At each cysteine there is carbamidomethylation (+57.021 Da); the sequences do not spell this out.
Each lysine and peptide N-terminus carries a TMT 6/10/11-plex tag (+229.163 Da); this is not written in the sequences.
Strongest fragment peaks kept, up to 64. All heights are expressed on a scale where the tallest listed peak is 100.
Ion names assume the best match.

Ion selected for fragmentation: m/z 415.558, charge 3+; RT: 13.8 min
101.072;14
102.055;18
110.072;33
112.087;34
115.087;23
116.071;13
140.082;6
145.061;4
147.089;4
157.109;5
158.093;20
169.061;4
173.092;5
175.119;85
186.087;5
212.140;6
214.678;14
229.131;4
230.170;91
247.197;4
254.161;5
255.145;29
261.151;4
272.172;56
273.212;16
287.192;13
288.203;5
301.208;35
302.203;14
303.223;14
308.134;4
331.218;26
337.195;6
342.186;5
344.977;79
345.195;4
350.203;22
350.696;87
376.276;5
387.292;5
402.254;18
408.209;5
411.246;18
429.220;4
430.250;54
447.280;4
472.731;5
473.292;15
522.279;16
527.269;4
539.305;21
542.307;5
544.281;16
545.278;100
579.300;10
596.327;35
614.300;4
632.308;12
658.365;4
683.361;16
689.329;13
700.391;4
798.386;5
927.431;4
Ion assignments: {"175.119": "y_1 +R", "272.172": "y_2 +P", "700.391": "y_6", "350.696": "y_6^2", "408.209": "y_7^2 +D", "472.731": "y_8^2 +E", "301.208": "b_1 +A", "430.250": "b_2 +E", "545.278": "b_3 +D", "632.308": "b_4 +S", "689.329": "b_5 +G", "157.109": "y_1-H2O", "158.093": "y_1-NH3", "254.161": "y_2-H2O", "255.145": "y_2-NH3", "411.246": "y_3-NH3", "539.305": "y_4-NH3", "596.327": "y_5-NH3", "683.361": "y_6-NH3", "342.186": "y_6-NH3^2", "798.386": "y_7-NH3", "927.431": "y_8-NH3", "527.269": "b_3-H2O", "614.300": "b_4-H2O", "273.212": "a_1", "402.254": "a_2", "145.061": "int. SG", "186.087": "int. GQ", "429.220": "int. SGQR", "101.072": "immonium Q", "102.055": "immonium E", "112.087": "immonium R-NH3", "230.170": "cleaved tag"}
Sequence: AEDSGQRPR 99%
PTMs: only the fixed ones; Calculated mass: 1243.6472 Da; Share of listed intensity explained: 68%; Bond coverage: 7 of 8; From protein: Y-box-binding protein 2 (Ybx2, Q9Z2C8); Species: Mus musculus

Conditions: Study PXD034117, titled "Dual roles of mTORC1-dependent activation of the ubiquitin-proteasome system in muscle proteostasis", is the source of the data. Sample organism: Mus musculus. Proteins were digested with trypsin. Instrument = Q Exactive HF.